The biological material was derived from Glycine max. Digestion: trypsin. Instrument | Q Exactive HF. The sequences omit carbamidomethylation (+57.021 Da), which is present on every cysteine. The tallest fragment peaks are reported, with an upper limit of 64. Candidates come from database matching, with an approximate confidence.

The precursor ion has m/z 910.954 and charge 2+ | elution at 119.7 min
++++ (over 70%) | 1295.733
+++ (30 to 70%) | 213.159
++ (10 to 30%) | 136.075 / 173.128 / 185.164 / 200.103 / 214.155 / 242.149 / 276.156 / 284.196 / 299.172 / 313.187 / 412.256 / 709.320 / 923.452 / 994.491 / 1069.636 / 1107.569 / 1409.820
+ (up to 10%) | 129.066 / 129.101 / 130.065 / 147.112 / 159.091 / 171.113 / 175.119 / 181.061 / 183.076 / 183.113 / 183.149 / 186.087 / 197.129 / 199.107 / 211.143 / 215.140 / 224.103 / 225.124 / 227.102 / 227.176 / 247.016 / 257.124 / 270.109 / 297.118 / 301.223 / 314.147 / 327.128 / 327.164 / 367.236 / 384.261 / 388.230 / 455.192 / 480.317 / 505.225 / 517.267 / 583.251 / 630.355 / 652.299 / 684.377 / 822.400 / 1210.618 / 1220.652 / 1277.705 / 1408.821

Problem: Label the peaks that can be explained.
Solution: y1 = 147.112 | y2 = 276.156 | y4 = 505.225 | y5 = 652.299 | y6 = 709.320 | y7 = 822.400 | y8 = 923.452 | y9 = 994.491 | y10 = 1107.569 | y11 = 1220.652 | y1-H2O = 129.101 | b3-H2O = 270.109 | b4-H2O = 327.128 | b5-H2O = 455.192 | b6-H2O = 583.251 | internal AGQ = 257.124 | internal GQQ = 314.147

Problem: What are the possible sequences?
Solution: ESAGQQILATLGFNDEK - 0.99
Probably co-isolated: LVAQLPEGGVLLLENVR (2+), giving y1 = 175.119 | b2 = 213.159 | b3 = 284.196 | y3 = 388.230 | b4 = 412.256 | y5 = 630.355 | y10 = 1069.636 | y12 = 1295.733 | y13 = 1408.821